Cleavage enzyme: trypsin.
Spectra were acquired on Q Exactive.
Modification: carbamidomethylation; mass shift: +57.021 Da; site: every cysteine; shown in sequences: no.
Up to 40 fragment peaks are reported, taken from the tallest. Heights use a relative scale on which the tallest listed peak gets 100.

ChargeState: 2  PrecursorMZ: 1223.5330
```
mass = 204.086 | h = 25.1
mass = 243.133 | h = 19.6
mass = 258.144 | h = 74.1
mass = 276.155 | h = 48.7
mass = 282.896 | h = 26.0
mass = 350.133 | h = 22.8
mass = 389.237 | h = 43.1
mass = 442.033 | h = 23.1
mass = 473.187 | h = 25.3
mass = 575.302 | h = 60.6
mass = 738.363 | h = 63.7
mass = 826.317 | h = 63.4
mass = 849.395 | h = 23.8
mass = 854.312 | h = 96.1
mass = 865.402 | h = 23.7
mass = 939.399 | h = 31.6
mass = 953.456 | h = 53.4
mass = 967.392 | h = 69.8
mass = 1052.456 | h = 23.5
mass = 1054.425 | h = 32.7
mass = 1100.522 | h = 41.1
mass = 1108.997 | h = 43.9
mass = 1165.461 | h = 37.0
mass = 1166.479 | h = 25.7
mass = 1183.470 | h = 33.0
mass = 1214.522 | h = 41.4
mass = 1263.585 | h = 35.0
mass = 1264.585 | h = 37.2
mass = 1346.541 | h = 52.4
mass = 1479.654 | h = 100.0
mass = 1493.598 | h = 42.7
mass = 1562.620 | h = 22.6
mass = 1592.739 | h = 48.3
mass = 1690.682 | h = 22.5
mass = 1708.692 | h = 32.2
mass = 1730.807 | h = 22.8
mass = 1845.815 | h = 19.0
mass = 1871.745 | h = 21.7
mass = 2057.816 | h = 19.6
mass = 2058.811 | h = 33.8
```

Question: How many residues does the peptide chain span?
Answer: Its length is 20 residues.

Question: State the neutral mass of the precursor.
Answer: 2445.051 Da, calculated as (m/z − 1.00728) × 2.

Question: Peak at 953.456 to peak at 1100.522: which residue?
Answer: It works out to 147.066, which fits phenylalanine (F) (residue mass 147.068).

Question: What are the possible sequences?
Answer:
* DDIEEDHLSEYFSQYGEIEK (confident)

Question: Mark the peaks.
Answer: 243.133 is int. IE | 258.144 is y2-H2O+ | 276.155 is y2+ | 350.133 is int. YGE | 389.237 is y3+ | 473.187 is b4+ | 575.302 is y5+ | 738.363 is y6+ | 826.317 is a7+ | 849.395 is y7-NH3+ | 854.312 is b7+ | 865.402 is y14++ | 939.399 is a8+ | 953.456 is y8+ | 967.392 is b8+ | 1054.425 is b9+ | 1100.522 is y9+ | 1165.461 is b10-H2O+ | 1183.470 is b10+ | 1214.522 is precursor-H2O++ | 1263.585 is y10+ | 1264.585 is y10+ iso1 | 1346.541 is b11+ | 1479.654 is y12+ | 1493.598 is b12+ | 1562.620 is b13-H2O+ | 1592.739 is y13+ | 1690.682 is b14-H2O+ | 1708.692 is b14+ | 1871.745 is b15+ | 2057.816 is b17+ | 2058.811 is b17+ iso1

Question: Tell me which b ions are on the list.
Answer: b4, b7, b8, b9, b10, b11, b12, b14, b15 and b17.

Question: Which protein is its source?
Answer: Heteroous nuclear ribonucleoprotein A0 (HNRNPA0, A0A671YDI5), residues 106 to 125.

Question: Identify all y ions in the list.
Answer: y2, y3, y5, y6, y8, y9, y10, y12, y13 and y14.

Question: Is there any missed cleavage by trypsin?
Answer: No site was missed.